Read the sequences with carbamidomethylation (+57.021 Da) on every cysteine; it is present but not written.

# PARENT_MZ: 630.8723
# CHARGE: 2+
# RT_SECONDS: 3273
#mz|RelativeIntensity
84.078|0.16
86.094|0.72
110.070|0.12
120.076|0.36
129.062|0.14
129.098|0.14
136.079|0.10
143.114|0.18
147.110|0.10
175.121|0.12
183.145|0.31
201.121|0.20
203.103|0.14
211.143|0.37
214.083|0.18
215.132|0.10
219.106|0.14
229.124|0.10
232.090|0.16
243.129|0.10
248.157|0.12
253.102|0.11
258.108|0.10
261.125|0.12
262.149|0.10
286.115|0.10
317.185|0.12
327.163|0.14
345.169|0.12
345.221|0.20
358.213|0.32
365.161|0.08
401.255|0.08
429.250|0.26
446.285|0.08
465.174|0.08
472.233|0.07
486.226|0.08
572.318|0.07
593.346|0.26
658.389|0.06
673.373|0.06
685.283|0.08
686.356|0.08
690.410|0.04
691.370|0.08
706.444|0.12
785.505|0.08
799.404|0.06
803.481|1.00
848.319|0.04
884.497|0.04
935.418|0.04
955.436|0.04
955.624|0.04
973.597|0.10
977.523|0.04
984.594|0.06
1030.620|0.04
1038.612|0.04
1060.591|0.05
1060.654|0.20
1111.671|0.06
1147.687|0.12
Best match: ISSGLPIFALSR
Chance of being right: 99%
Modifications: none | Molecular formula: C58H97N15O16 | Theoretical neutral mass: 1259.7238 Da | Precursor mass error: +5.0 ppm | Bonds covered: 10 of 11
Peak identities:
- 175.121: y1
- 262.149: y2
- 446.285: y4
- 593.346: y5
- 706.444: y6
- 803.481: y7
- 973.597: y9
- 1060.591: y10
- 1147.687: y11
- 201.121: b2
- 345.169: b4
- 358.213: y3-NH3
- 429.250: y4-NH3
- 785.505: y7-H2O
- 327.163: b4-H2O
- 317.185: a4
- 211.143: LP internal
- 86.094: L/I immonium

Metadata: Phosphoproteomic-style LC-MS/MS runs of what is probably Klebsiella pneumoniae, with peptides enriched by hydroxy acid-modified metal oxide chromatography (HAMMOC). Runs include enriched samples, a precipitate fraction and a magA-labelled sample set, each in duplicate. Proteolytic enzyme: trypsin.